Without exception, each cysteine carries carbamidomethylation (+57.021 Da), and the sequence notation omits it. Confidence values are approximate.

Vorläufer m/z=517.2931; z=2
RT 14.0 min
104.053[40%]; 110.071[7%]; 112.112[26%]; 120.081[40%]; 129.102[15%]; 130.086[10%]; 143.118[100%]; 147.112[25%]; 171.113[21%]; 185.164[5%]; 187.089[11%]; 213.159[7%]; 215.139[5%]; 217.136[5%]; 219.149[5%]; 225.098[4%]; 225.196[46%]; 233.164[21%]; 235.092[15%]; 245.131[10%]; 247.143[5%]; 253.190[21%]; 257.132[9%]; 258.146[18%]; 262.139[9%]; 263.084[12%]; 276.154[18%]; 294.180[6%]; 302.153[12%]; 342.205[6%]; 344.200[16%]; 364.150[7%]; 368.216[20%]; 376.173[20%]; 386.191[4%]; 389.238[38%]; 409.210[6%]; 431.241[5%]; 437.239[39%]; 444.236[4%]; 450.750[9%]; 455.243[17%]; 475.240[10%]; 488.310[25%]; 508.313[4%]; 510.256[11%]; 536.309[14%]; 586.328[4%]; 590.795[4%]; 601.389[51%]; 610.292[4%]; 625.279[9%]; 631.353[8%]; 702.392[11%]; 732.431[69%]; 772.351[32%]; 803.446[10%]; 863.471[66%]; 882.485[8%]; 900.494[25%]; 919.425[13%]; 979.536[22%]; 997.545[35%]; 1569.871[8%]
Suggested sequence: GLMMLVLEK
Posterior probability: 99%
Close rivals: none
Elemental formula: C46H84N10O12S2
Precursor error: +0.5 ppm
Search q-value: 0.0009
Fragment ions: 104.053 Imm-M, 129.102 y1-H2O, 130.086 y1-NH3, 143.118 a2, 147.112 y1, 171.113 b2, 185.164 internal-LV-CO, 213.159 internal-LV, 217.136 internal-LM-CO, 245.131 internal-LM, 258.146 y2-H2O, 276.154 y2, 302.153 b3, 344.200 internal-MLV, 376.173 internal-LMM, 389.238 y3, 475.240 internal-MMLV, 488.310 y4, 601.389 y5, 732.431 y6, 863.471 y7

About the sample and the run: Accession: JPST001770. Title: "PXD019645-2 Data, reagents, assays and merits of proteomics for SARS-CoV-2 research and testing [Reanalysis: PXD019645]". Enzymatic digestion was performed using trypsin. The experiment used Orbitrap Fusion Lumos as its mass spectrometer.